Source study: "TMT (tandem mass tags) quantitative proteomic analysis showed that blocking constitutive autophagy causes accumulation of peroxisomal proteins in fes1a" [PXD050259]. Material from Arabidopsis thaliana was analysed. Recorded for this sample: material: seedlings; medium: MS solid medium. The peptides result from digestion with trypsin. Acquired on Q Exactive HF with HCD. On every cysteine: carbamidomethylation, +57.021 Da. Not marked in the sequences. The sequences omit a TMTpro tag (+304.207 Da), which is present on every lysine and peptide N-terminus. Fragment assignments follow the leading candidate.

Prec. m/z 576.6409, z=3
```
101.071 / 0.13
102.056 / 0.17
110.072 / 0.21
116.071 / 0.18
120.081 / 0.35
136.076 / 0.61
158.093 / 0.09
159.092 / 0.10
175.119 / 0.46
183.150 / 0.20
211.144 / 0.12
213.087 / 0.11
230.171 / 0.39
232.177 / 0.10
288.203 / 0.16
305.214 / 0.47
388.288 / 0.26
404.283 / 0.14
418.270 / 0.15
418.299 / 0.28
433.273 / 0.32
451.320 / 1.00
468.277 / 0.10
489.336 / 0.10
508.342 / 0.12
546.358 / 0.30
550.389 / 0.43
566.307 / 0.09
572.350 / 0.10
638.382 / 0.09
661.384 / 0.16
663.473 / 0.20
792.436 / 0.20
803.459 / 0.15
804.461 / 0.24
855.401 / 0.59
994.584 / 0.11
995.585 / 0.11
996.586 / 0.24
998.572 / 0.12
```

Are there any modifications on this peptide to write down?
Yes. Modification entry: oxidation on M5.

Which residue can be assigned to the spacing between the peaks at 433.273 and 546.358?
gap=113.085; residue=leucine or isoleucine (L/I); residue mass=113.084

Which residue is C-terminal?
Arginine (R)

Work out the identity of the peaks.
[(175.119, "y1 +R"), (288.203, "y2 +I"), (572.350, "y5 +NIG"), (792.436, "y7 +GY"), (433.273, "b1 +Q"), (546.358, "b2 +L"), (661.384, "b3 +D"), (158.093, "y1-NH3"), (101.071, "imm(Q)"), (136.076, "imm(Y)"), (305.214, "cleaved tag")]

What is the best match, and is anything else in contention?
QLDQM[Oxidation]GYNIGIR, confident

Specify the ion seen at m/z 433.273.
Peak at m/z 433.273, assigned b1: the first residue (Q), charge 1+.

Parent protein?
Trafficking protein particle complex subunit (At5g54750, A0A178UUA0), residues 48 to 59.

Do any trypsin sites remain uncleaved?
Count: 0.